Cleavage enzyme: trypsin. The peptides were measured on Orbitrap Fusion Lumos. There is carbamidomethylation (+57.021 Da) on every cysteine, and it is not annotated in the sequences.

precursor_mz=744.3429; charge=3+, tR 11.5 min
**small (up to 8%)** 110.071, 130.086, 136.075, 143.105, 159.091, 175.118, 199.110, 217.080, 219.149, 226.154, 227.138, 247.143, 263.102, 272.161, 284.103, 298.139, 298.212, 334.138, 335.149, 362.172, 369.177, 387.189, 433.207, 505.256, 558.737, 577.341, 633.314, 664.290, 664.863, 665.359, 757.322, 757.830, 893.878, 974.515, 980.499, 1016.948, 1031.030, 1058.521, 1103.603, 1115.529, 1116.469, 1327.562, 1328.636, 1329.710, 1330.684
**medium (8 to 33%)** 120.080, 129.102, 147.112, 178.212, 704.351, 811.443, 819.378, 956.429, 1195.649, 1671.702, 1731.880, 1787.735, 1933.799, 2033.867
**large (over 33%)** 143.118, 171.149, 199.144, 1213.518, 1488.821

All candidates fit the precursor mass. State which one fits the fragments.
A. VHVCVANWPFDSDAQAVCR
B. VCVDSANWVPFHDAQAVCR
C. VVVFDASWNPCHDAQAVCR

Choice C (VVVFDASWNPCHDAQAVCR). Ion matches (b and y): 6 for A, 7 for B and 19 for C.

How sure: firm, 99%
Matched peaks: 1213.518 y10, 171.149 a2, 199.144 b2, 1933.799 y16, 704.351 y6, 819.378 y7, 956.429 y8, 1671.702 y14, 120.080 F immonium, 362.172 int(VFD), 159.091 W immonium, 175.118 y1, 1327.562 y11, 298.212 b3, 757.830 y12 2+ isotope, 1016.948 y17 2+, 263.102 int(FD), 335.149 y2, 893.878 y15 2+, 664.290 y11 2+, 505.256 y4, 334.138 int(FDA), 247.143 int(VF), 757.322 y12 2+, 219.149 int(VF-CO), 558.737 y9 2+, 1116.469 y9, 110.071 H immonium, 633.314 y5, 433.207 int(VFDA)